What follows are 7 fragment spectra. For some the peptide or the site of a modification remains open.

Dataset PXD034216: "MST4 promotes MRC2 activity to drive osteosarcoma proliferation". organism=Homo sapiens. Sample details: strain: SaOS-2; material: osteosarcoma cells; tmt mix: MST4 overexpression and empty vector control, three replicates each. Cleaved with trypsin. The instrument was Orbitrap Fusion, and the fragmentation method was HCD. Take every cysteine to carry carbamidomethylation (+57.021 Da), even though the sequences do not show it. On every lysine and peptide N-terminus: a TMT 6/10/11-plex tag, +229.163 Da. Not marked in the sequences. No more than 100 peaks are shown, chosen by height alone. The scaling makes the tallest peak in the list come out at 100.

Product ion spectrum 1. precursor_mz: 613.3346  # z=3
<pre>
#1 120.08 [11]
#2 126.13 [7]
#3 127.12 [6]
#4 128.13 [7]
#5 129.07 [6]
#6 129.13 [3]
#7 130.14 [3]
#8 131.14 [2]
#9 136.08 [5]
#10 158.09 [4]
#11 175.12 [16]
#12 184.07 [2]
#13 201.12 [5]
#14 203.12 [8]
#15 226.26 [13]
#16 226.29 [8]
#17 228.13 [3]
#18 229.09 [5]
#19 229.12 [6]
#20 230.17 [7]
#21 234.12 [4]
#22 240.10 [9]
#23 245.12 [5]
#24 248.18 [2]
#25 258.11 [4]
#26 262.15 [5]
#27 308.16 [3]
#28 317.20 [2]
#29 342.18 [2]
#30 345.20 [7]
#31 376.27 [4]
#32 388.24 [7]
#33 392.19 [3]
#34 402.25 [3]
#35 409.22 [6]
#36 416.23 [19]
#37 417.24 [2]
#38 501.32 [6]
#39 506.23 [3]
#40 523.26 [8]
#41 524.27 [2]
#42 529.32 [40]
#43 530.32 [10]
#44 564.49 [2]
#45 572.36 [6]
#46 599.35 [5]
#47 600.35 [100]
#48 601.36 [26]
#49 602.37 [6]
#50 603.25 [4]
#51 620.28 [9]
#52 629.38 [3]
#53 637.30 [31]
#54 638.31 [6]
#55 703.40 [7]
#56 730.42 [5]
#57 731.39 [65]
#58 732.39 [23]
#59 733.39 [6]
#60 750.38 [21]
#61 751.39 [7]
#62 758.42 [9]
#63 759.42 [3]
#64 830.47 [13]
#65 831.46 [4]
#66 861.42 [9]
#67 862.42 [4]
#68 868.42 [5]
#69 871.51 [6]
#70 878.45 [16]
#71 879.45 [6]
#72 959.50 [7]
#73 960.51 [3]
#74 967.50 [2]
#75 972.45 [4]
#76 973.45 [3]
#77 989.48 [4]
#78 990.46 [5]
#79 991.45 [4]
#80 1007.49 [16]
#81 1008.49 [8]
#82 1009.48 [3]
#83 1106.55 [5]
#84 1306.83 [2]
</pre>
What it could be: none found
Neutral mass: 1836.982 Da

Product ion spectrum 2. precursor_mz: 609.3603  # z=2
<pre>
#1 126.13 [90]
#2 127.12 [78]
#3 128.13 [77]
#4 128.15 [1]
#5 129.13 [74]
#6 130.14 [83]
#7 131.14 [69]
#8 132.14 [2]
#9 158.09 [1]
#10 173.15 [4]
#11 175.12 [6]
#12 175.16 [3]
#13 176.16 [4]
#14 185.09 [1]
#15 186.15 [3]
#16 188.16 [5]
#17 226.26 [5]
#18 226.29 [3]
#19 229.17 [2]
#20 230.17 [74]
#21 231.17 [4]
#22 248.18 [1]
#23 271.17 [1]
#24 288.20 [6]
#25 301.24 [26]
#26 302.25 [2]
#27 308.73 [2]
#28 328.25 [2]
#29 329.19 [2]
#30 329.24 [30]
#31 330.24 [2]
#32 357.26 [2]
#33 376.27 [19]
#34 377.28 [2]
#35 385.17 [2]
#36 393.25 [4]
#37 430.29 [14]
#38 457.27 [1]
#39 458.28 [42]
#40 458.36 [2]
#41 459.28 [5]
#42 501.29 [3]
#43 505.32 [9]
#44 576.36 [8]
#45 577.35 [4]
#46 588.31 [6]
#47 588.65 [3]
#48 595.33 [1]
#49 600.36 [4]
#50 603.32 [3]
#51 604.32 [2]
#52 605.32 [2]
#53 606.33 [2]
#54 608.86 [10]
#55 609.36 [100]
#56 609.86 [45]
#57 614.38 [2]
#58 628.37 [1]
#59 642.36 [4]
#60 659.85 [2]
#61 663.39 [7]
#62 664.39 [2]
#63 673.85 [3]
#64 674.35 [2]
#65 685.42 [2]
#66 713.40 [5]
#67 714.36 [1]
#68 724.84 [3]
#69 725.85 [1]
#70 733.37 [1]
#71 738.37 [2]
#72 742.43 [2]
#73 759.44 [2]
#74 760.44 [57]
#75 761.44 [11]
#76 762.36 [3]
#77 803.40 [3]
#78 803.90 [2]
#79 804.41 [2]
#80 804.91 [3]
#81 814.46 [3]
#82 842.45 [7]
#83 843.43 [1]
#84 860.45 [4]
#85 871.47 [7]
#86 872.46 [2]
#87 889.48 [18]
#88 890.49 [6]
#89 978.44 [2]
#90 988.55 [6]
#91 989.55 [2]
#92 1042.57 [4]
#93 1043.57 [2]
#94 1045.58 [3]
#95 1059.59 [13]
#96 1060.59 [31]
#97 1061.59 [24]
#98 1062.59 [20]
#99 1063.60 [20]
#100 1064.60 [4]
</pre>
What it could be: {"VEPSAEK": 0.95}
Modified residues: only the fixed ones; Calculated monoisotopic mass: 1216.7069 Da; Precursor error: -0.7 ppm; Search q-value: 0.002; Neutral mass: 1216.706 Da; Stretches of unproven order: none
Fragment matches: y1 at 376.27, y2 at 505.32, y3 at 576.36, y4 at 663.39, y5 at 760.44, y6 at 889.48, b1 at 329.24, b2 at 458.28, b4 at 642.36, b5 at 713.40, b6 at 842.45, y5-18 at 742.43, y6-18 at 871.47, y6-17 at 872.46, a1 at 301.24, a2 at 430.29, precursor-18^2+ at 600.36, precursor^2+ at 609.36, PS internal at 185.09, EPSA internal at 385.17, intact tag at 230.17, tag reporter at 126.13, tag reporter at 127.12, tag reporter at 128.13, tag reporter at 129.13, tag reporter at 130.14, tag reporter at 131.14, tag reporter isotope at 132.14, intact tag isotope at 231.17, a1 isotope at 302.25, b1 isotope at 330.24, y1 isotope at 377.28, b2 isotope at 459.28, precursor^2+ isotope at 609.86, y4 isotope at 664.39, y5 isotope at 761.44, y6 isotope at 890.49

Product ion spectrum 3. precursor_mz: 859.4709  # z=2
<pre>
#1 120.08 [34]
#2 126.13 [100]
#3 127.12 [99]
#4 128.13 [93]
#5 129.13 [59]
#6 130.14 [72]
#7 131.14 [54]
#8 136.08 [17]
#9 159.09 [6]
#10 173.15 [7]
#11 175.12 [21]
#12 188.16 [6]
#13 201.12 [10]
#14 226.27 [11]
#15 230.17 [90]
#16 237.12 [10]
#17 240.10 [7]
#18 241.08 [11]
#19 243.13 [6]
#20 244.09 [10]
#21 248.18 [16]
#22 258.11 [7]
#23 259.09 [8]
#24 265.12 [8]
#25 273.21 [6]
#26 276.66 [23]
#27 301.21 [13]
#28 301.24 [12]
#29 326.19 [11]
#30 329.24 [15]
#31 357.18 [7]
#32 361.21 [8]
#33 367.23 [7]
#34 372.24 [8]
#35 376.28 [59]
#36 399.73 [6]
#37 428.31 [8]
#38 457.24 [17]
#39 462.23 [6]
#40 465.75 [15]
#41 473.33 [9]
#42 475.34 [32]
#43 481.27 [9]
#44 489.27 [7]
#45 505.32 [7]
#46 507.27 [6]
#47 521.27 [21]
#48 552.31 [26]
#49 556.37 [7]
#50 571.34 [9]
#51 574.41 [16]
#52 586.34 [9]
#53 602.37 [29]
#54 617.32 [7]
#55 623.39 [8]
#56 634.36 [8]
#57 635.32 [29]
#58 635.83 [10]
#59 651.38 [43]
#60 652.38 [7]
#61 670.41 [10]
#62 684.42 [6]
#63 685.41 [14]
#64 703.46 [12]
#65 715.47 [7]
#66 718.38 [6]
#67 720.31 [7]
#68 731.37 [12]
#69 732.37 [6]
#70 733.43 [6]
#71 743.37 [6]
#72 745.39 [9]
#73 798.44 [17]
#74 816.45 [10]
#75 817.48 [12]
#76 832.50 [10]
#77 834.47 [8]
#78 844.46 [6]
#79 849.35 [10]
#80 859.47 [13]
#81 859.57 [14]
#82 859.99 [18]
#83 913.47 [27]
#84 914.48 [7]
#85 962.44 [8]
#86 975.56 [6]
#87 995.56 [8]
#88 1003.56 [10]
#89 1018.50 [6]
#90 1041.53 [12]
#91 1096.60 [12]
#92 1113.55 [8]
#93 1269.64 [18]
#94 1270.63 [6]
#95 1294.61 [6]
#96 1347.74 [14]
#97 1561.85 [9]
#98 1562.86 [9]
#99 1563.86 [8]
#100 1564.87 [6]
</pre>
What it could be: unidentified
Neutral mass: 1716.927 Da

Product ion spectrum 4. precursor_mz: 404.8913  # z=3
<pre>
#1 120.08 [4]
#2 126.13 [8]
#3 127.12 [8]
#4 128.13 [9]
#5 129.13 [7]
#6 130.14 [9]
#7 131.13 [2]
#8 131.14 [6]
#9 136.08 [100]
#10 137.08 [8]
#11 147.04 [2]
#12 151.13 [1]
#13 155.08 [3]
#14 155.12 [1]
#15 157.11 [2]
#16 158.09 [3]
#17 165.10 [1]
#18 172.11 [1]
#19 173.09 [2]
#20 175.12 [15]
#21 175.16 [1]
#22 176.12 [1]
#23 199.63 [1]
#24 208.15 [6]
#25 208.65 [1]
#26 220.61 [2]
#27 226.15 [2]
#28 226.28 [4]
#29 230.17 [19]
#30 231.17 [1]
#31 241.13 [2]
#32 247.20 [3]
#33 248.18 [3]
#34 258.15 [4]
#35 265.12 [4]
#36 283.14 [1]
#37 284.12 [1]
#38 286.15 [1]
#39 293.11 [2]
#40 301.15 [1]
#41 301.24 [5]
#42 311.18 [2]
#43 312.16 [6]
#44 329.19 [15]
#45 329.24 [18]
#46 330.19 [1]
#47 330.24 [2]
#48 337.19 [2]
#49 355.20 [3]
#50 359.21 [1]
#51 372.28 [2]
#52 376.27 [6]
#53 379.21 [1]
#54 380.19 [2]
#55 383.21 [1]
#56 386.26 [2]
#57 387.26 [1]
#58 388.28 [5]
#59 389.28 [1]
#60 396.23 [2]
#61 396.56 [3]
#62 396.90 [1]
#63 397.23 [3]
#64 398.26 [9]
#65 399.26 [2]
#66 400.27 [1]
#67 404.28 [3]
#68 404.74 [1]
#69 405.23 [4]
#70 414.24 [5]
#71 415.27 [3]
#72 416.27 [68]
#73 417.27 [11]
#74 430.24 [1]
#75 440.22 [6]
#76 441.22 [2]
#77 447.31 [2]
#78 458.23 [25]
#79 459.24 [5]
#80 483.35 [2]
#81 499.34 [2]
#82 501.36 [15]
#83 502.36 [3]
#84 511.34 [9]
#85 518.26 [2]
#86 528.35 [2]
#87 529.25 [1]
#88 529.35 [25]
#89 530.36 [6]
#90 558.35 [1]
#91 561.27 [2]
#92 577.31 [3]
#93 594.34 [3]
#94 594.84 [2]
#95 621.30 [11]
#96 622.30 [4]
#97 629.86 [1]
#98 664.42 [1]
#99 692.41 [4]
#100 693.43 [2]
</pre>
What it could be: no confident match
Neutral mass: 1211.652 Da

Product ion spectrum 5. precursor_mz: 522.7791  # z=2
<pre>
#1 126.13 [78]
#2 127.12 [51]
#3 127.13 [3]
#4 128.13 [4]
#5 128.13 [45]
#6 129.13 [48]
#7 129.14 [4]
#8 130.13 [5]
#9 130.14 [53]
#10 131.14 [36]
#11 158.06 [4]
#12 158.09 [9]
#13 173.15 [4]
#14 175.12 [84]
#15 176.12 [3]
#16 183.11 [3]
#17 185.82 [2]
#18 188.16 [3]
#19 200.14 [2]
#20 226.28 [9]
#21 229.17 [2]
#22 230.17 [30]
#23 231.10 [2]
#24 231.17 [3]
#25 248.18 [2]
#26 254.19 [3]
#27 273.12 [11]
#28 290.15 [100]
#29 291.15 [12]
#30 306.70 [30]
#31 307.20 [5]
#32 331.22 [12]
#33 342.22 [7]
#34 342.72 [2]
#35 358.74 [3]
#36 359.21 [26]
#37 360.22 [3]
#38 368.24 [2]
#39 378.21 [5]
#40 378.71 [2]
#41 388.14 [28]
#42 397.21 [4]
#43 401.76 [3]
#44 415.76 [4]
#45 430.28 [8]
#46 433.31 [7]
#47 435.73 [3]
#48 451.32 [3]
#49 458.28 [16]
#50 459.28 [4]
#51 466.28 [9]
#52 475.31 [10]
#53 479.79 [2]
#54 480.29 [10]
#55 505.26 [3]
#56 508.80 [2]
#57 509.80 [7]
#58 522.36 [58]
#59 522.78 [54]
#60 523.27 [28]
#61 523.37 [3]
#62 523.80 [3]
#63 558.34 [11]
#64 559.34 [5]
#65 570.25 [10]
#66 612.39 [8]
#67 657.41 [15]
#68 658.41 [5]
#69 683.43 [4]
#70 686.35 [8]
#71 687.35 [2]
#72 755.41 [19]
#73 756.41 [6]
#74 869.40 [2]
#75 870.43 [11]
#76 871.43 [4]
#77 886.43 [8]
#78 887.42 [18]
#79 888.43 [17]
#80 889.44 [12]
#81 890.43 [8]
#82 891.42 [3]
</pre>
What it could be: none found
Neutral mass: 1043.544 Da

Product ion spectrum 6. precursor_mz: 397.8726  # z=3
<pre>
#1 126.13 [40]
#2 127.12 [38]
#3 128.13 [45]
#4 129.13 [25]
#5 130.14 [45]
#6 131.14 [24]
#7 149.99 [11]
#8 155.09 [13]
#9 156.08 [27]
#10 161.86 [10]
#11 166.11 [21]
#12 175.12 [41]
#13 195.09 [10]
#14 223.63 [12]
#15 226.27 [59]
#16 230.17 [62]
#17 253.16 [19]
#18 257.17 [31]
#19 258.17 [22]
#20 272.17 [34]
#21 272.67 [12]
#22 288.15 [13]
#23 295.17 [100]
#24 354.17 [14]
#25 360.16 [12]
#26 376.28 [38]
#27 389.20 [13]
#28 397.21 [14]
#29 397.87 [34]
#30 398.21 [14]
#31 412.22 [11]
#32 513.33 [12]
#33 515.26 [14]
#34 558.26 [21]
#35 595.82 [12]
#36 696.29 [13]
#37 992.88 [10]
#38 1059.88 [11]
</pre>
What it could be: not identified
Neutral mass: 1190.596 Da

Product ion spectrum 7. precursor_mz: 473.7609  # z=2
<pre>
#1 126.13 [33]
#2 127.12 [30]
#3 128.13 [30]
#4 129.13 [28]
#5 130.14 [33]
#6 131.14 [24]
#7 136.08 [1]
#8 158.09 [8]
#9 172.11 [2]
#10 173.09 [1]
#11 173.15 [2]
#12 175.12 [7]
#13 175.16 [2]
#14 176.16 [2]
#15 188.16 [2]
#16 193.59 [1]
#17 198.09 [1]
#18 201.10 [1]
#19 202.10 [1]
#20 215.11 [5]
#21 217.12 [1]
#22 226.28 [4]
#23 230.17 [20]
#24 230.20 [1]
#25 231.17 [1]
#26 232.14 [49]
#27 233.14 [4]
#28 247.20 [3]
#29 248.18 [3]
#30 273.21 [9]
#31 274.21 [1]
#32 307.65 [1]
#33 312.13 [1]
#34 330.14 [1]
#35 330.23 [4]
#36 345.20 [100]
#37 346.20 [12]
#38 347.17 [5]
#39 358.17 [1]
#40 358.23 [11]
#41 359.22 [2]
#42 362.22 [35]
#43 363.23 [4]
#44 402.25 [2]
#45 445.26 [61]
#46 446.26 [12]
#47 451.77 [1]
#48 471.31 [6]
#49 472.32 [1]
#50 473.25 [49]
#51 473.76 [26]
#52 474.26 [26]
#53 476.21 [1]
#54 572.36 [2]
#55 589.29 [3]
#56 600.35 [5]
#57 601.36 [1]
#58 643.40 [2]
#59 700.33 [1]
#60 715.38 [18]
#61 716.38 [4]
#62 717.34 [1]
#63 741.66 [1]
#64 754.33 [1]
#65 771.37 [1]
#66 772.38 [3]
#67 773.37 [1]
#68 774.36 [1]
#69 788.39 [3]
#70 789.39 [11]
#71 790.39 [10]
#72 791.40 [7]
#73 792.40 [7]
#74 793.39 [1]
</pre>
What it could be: unassigned
Neutral mass: 945.507 Da